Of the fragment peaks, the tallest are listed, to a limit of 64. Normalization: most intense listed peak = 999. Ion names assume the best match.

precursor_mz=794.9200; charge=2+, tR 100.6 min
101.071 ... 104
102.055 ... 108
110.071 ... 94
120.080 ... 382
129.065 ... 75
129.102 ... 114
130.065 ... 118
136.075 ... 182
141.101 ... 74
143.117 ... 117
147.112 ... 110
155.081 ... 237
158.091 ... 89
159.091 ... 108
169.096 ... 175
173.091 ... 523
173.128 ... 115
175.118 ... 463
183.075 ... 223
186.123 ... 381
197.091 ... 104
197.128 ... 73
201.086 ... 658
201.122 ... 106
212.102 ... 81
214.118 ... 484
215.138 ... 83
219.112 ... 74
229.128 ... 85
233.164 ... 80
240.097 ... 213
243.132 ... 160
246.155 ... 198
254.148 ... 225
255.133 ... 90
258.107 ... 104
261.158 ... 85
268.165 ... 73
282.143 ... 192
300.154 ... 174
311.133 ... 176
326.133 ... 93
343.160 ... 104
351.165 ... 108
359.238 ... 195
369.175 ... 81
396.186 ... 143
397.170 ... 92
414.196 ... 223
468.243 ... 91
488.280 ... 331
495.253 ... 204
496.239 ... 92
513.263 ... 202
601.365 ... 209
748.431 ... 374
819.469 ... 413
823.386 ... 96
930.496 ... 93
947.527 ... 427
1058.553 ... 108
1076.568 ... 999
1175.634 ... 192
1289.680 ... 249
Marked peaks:
| m/z | ion |
|---|---|
| 101.071 | Imm-Q |
| 102.055 | a1+ |
| 120.080 | Imm-F |
| 158.091 | y1-NH3+ |
| 173.091 | a2+ |
| 175.118 | y1+ |
| 183.075 | b2-H2O+ |
| 186.123 | int(VN-CO) |
| 201.086 | b2+ |
| 214.118 | int(VN) |
| 215.138 | int(IE-CO) |
| 219.112 | int(AF) |
| 229.128 | y2-NH3+ |
| 233.164 | int(FI-CO) |
| 240.097 | int(EQ-H2O) |
| 243.132 | int(IE) |
| 246.155 | y2+ |
| 258.107 | int(EQ) |
| 261.158 | int(FI) |
| 282.143 | b3-H2O+ |
| 300.154 | b3+ |
| 343.160 | int(NVE) |
| 359.238 | y3+ |
| 396.186 | b4-H2O+ |
| 397.170 | b4-NH3+ |
| 414.196 | b4+ |
| 488.280 | y4+ |
| 495.253 | b5-H2O+ |
| 496.239 | b5-NH3+ |
| 513.263 | b5+ |
| 601.365 | y5+ |
| 748.431 | y6+ |
| 819.469 | y7+ |
| 823.386 | b8-H2O+ |
| 930.496 | y8-NH3+ |
| 947.527 | y8+ |
| 1058.553 | y9-H2O+ |
| 1076.568 | y9+ |
| 1175.634 | y10+ |
| 1289.680 | y11+ |
Suggested sequence: EAVNVEQAFIEIAR (very strong, 99%)
PTMs: none
Theoretical neutral mass: 1587.8257 Da
Bonds covered: 12 of 13
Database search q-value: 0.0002
From protein: BMA-RAB-7, isoform c (Bma-rab-7, A0A1P6BLP4)
Residues: 163-176
Measured neutral mass: 1587.825 Da

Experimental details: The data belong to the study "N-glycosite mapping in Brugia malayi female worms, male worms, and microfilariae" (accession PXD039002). Sample species: Brugia malayi. Proteins were proteolysed with trypsin. Spectra were recorded on Q Exactive using HCD fragmentation.